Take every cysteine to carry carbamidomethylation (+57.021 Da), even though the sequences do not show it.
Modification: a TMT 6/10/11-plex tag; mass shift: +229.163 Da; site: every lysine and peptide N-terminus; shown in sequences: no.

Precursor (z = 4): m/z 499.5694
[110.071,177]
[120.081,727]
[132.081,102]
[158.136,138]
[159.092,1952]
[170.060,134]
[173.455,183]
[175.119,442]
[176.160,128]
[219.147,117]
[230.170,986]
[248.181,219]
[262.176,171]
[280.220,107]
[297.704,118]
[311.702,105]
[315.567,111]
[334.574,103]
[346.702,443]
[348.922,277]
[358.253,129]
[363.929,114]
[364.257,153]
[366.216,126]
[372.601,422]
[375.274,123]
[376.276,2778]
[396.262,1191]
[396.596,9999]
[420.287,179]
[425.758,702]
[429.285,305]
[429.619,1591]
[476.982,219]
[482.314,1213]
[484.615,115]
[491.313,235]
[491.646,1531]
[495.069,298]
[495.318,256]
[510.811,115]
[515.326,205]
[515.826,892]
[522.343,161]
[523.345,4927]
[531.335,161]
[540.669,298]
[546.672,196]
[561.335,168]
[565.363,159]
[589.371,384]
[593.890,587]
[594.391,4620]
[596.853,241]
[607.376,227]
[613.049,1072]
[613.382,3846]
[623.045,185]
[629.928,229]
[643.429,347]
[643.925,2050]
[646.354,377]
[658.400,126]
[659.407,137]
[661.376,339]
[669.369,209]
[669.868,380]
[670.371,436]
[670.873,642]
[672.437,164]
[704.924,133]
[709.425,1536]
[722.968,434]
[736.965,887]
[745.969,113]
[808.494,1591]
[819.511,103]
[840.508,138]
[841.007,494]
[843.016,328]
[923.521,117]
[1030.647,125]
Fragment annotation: {"120.081": "imm F", "159.092": "imm W", "230.170": "whole tag", "262.176": "y_2^2", "315.567": "b_2^3", "334.574": "b_3^3", "346.702": "y_3-17^2", "358.253": "b_4^3", "376.276": "y_1", "396.596": "b_5^3", "429.619": "b_6^3", "491.646": "b_7^3", "495.069": "parent-18^4", "495.318": "parent-17^4", "523.345": "y_2", "540.669": "b_8^3", "594.391": "b_5^2", "643.925": "b_6^2", "704.924": "y_8^2", "709.425": "y_3", "736.965": "b_7^2", "808.494": "y_4", "923.521": "y_5"}
Rank 1: KKGADVWFK [99%]
Mods: only the fixed ones; Elemental formula: C84[13C]16H159N17[15N]4O20; Theoretical neutral mass: 1994.2488 Da; Precursor mass error: -0.2 ppm; Bonds covered: 8 of 8; Measured neutral mass: 1994.248 Da; Order taken from the database: none

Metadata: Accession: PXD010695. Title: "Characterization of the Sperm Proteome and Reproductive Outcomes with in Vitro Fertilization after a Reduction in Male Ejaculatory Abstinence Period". Sample origin: Homo sapiens. The sample: material: sperm from semen; clinical group: normal. Digestion of the proteins employed trypsin. The spectra come from Orbitrap Fusion, and fragmentation was by HCD.